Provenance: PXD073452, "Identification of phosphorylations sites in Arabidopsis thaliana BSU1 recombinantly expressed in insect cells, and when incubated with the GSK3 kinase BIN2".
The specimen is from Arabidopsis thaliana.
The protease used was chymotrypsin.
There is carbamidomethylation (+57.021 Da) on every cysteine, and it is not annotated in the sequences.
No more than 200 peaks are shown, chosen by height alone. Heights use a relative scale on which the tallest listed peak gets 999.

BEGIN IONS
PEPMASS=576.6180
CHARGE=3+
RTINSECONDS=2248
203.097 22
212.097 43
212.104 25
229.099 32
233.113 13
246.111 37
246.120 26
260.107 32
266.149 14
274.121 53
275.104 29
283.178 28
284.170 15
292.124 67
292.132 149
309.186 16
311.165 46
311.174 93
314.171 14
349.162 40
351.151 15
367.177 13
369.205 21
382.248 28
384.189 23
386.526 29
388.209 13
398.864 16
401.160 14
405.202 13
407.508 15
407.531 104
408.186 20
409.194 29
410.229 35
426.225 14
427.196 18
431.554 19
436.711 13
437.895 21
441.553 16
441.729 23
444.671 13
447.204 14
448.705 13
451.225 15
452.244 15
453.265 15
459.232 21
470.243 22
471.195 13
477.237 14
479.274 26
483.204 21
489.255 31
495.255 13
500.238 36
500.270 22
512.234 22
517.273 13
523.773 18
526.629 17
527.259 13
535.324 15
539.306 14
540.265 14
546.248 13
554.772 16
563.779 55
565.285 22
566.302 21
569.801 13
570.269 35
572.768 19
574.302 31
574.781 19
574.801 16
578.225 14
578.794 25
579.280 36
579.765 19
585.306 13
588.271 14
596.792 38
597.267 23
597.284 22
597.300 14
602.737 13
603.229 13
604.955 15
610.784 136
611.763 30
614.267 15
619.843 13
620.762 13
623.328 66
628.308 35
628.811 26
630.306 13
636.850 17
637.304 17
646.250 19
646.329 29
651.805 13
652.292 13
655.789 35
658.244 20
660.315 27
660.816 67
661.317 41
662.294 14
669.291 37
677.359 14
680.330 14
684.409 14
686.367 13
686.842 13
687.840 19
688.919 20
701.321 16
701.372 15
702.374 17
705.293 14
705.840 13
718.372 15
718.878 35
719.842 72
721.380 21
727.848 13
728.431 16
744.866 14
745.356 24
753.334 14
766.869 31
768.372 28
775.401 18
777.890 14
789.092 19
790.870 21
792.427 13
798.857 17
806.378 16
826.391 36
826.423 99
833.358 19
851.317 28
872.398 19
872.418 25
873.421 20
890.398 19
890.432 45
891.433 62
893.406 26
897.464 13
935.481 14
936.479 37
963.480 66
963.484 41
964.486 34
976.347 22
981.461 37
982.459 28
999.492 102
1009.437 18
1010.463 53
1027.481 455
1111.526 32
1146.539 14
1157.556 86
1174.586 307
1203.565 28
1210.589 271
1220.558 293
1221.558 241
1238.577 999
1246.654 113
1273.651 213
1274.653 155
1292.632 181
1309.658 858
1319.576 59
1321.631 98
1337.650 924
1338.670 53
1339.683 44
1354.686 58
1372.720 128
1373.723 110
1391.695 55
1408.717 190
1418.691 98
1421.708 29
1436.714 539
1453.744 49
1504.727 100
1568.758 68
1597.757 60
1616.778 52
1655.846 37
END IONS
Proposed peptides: {"QLMRVM[Oxidation]DHPNVVCL": "about even", "QLM[Oxidation]RVMDHPNVVCL": "less likely"}
The fragments leave the site open.
Measured neutral mass: 1726.832 Da
Explained peaks for the first candidate:
mz,ion
1238.58,b10+
1337.65,b11+
1309.66,a11+
1436.71,b12+
1027.48,b8+
1174.59,b10-CH4SO+
1220.56,b10-H2O+
1210.59,a10+
1221.56,b10-H2O+ 13C
1273.65,b11-CH4SO+
1408.72,a12+
1274.65,b11-CH4SO+ 13C
292.13,y2+
610.78,b10-H2O++
1372.72,b12-CH4SO+
1373.72,b12-CH4SO+ 13C
999.49,a8+
826.42,b7-CH4SO+
1418.69,b12-H2O+
311.17,int PNV
660.82,b11-NH3++
274.12,y2-H2O+
1010.46,b8-NH3+
963.48,b8-CH4SO+
661.32,b11-NH3++ 13C
349.16,int HPN
570.27,int PNVVC
964.49,b8-CH4SO+ 13C
260.11,int VC
660.32,b11-H2O++
212.10,int PN
872.42,b7-H2O+
873.42,b7-H2O+ 13C
775.40,b6+
436.71,b7-H2O++